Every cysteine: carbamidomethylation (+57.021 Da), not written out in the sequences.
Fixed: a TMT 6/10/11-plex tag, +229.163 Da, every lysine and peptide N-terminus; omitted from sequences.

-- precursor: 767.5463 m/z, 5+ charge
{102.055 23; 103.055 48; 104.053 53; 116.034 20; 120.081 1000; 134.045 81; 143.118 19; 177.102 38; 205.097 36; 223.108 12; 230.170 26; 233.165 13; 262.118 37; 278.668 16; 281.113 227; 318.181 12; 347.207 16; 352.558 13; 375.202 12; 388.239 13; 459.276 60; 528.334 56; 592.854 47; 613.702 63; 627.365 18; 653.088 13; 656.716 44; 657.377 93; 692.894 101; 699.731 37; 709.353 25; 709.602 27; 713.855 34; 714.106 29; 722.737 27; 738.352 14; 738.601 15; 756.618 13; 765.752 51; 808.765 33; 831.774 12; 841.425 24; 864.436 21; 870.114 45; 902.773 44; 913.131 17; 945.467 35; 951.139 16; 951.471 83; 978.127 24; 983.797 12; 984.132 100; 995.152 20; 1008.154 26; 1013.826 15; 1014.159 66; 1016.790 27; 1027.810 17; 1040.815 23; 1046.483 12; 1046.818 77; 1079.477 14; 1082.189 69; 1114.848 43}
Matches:
  SAAPAAKEEAPKEES(ph)EES(ph)DEDMGFGLFD: very high, 99%
PTMs: phosphorylation on S15 and phosphorylation on S18
Monoisotopic mass: 3832.6924 Da
Mass error: +0.7 ppm
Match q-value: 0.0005
Ion assignments: y(1)+ (134.05), y(2)+ (281.11), b(2)+ (388.24), b(3)+ (459.28), b(5)+ (627.37), b(7)++ (528.33), b(8)++ (592.85), b(9)++ (657.38), b(10)++ (692.89), b(12)+++ (613.70), b(13)+++ (656.72), b(14)+++ (699.73), b(17)+++ (841.43), b(21)+++ (1016.79), b(23)+++ (1079.48), y(1)-H2O+ (116.03), int. GF-CO (177.10), int. GF (205.10), int. GFG (262.12), int. FGL (318.18), int. GFGL (375.20), imm E (102.06), imm M (104.05), imm F (120.08), tag ion (230.17)

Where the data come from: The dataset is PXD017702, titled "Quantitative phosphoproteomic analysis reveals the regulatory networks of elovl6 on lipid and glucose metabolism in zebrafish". The sample derives from Danio rerio. Experimental condition: material: liver; extract: IMAC phosphopeptide enrichment; tmt mix: wild type and elovl6 knockout livers. Proteolysis: trypsin. The spectra come from Q Exactive Plus, and fragmentation was by HCD.